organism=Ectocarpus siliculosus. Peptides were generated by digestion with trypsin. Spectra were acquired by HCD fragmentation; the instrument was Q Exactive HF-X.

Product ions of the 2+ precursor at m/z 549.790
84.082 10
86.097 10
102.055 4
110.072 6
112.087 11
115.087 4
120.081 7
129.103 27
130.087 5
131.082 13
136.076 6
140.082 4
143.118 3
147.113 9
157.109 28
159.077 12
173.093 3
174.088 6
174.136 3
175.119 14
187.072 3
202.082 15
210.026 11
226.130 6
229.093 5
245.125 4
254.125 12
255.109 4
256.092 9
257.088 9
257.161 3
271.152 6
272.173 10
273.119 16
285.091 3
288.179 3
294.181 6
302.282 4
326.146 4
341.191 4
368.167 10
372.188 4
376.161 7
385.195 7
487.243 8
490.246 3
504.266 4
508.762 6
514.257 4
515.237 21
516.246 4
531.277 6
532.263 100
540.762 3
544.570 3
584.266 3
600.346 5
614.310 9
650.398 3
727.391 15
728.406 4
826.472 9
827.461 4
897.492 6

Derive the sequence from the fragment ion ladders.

Precursor at m/z 549.790 and 2+, hence neutral mass 1097.565 Da.

y ions in order from the C-terminus, measured from water plus a proton (19.018):
y1 147.113: +128.095 = K
y3 341.191: +194.078 = possibly G + H (order not shown)
y? 515.237: +174.046 = a mass that would fit S + S
y? 614.310: +99.073 = V
y? 727.391: +113.081 = L/I
y? 826.472: +99.081 = V
y? 897.492: +71.020 = A
Subtract the last y ion from the whole peptide (MH+): 201.08 = possibly N + S (order not shown)

b series, read from the N-terminus, starting from a proton (1.007):
b2 202.082: +201.075 = possibly N + S (order not shown)
b3 273.119: +71.037 = A
b4 372.188: +99.069 = V

Combined: [201.075]AVLV[174.046][194.078]K. These steps give only the mass of each gap. Mass does not tell L from I, so L stands for either.

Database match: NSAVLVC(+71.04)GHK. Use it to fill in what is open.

NS weighs 201.075, for the gap of 201.075.
C(+71.04) weighs 174.046, for the gap of 174.046.
GH weighs 194.080, for the gap of 194.078.
Whole peptide: calculated 1097.565 Da, measured 1097.565.

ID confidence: 0.90
Peak labels: 129.103 y_1-H2O; 515.237 y_4; 273.119 b_3; 202.082 b_2; 727.391 y_6; 84.082 immonium K-NH3; 86.097 immonium L/I; 147.113 y_1; 826.472 y_7; 256.092 b_3-NH3; 614.310 y_5; 897.492 y_8; 174.088 a_2; 110.072 immonium H; 130.087 y_1-NH3; 255.109 b_3-H2O; 372.188 b_4; 341.191 y_3; 245.125 a_3